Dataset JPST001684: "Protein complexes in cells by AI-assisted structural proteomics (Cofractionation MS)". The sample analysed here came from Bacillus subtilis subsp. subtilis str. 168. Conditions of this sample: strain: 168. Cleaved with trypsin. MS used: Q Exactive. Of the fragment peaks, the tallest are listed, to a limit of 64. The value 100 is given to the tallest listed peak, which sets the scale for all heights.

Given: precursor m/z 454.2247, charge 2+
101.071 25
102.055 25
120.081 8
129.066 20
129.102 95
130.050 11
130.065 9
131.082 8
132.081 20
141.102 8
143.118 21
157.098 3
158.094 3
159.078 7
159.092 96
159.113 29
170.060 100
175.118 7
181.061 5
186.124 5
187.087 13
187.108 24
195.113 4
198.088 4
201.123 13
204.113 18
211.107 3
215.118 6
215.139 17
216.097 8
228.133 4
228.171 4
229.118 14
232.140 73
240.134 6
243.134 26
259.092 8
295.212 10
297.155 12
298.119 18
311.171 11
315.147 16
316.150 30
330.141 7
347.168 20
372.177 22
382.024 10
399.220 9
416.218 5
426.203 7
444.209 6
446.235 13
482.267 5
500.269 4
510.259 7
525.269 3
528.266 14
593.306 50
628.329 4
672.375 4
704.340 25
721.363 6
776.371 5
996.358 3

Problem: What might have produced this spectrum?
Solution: WQFVN[Deamidated]GR (99%)

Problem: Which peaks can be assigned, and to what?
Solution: 159.09 -> W immonium, 232.14 -> y2, 593.31 -> y5, 704.34 -> y6-NH3, 101.07 -> Q immonium, 347.17 -> y3, 298.12 -> b2-NH3, 315.15 -> b2, 446.24 -> y4, 297.16 -> y5²⁺, 120.08 -> F immonium, 330.14 -> y3-NH3, 175.12 -> y1, 444.21 -> b3-H2O, 721.36 -> y6, 158.09 -> y1-NH3

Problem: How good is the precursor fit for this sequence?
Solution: Calculated m/z: 454.2247; error: +0.1 ppm.

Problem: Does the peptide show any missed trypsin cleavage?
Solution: None were missed.